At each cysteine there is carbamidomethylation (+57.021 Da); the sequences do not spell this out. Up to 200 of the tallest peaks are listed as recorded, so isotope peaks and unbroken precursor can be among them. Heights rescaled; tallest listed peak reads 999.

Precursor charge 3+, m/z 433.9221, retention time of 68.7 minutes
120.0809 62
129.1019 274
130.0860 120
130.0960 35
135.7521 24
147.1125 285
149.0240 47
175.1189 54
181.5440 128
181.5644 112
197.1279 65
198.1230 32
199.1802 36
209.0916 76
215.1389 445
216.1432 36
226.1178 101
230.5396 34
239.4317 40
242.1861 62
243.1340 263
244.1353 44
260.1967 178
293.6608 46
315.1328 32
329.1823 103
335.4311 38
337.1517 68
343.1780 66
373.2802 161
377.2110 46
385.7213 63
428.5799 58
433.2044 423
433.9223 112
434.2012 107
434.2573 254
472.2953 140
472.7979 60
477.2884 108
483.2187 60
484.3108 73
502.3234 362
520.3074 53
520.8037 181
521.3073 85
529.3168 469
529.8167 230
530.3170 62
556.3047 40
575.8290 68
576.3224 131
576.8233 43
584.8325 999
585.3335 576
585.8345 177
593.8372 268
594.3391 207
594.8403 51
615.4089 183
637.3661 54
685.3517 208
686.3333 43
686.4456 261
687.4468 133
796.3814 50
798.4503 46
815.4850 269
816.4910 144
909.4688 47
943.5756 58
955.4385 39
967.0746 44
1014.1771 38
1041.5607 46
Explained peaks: y1-H2O 129.1019, y1-NH3 130.0860, y1 147.1125, y2-H2O 242.1861, y2 260.1967, int. LSQ 329.1823, y3 373.2802, p^3 433.9223, y4-H2O 484.3108, y4 502.3234, y5 615.4089, b6 685.3517, b8-H2O 909.4688
Proposed sequence: NLSQEIIELLK [very strong, 99%]
PTMs: none
Theoretical neutral mass: 1298.7446 Da
Error: -0.1 ppm
Explained intensity: 21%
Bonds covered: 5 of 10
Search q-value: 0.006
Source protein: Small subunit processome component 20 homolog (Utp20, Q5XG71)
Position in protein: 2694-2704

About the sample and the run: The sample was sourced from Mus musculus. Immortalized mouse bone-marrow-derived macrophages were stimulated with hexa-acylated Kdo2-lipid A or tetra-acylated lipid IVa extracellularly, by transfection, or by Pam3CSK4 priming followed by transfection (non-canonical inflammasome stimulation), and profiled by label-free proteomics. These runs are a pilot comparing acyloxyacyl hydrolase (AOAH) knockout and wild-type macrophages under double stimulation with Kdo2-lipid A. Sample details: strain: immortalized bone-marrow-derived macrophages (iBMDM); material: cells; genotype: AOAH knockout; treatment: Pam3CSK4 priming then transfected Kdo2-lipid A (double stimulation); time: 6 h priming then 24 h transfection. Digested with trypsin. How were the spectra acquired? On LTQ Orbitrap Elite, using HCD.